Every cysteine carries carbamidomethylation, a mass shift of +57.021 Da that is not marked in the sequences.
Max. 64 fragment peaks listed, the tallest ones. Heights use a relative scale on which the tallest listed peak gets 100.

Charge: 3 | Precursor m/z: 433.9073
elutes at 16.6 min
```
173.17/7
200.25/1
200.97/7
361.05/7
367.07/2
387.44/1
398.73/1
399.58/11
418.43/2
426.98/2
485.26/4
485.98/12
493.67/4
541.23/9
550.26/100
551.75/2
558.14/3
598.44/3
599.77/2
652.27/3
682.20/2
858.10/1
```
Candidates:
#1 TVIQHYPTVNK, 99%
Elemental formula: C59H94N16O17
Cleavages seen: 5 of 10
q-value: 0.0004
From protein: 3'-5' exoribonuclease (C8U37_10135, A0A2T5IQV4)
Species: Trichococcus patagoniensis
Peak labels: 173.17: a2; 200.97: b2; 361.05: y6^2; 493.67: y8^2; 541.23: y9-H2O^2 or y5-NH3; 550.26: y9^2; 558.14: y5; 599.77: y10^2

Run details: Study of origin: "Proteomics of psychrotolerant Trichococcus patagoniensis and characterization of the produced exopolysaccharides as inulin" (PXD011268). Source species: Trichococcus patagoniensis. The sample: strain: DSM 18806T; material: cells; treatment: growth at 30 °C; extract: French press lysate, in-gel tryptic digest; fraction: gel slice c. Protein digestion was performed with trypsin. Setup: LTQ Orbitrap, CID. Low-resolution MS/MS; allow 0.5 m/z on fragment masses.